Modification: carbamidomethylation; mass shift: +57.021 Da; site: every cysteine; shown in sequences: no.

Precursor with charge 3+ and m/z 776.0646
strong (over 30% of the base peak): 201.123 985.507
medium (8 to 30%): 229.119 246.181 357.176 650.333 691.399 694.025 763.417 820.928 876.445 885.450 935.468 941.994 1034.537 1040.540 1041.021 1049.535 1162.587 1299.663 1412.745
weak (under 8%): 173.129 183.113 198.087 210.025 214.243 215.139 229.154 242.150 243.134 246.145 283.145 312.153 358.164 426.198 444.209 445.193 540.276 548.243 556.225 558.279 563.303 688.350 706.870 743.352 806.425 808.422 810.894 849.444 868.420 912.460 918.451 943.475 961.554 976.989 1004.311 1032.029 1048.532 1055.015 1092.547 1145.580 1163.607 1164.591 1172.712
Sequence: DLQSLEDILHQVEN[Deamidated]KTSEVK - confident
Mods: deamidation on N14
Intensity explained: 75%
Backbone bonds with an ion: 15 of 19
Peak annotations: 246.181 y2, 563.303 y5, 691.399 y6, 806.425 y7, 935.468 y8, 1034.537 y9, 1162.587 y10, 1299.663 y11, 650.333 y11^2, 1412.745 y12, 706.870 y12^2, 763.417 y13^2, 820.928 y14^2, 885.450 y15^2, 941.994 y16^2, 985.507 y17^2, 1049.535 y18^2, 229.119 b2, 357.176 b3, 444.209 b4, 1164.591 b10, 229.154 y2-NH3, 918.451 y8-NH3, 1145.580 y10-NH3, 876.445 y15-H2O^2, 976.989 y17-NH3^2, 1040.540 y18-H2O^2, 426.198 b4-H2O, 201.123 a2, 215.139 internal LE-CO, 242.150 internal LQ, 243.134 internal LE, 358.164 internal LED, 445.193 internal SLED

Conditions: The sample was obtained from Homo sapiens. Protease: trypsin. Which fragmentation method? HCD.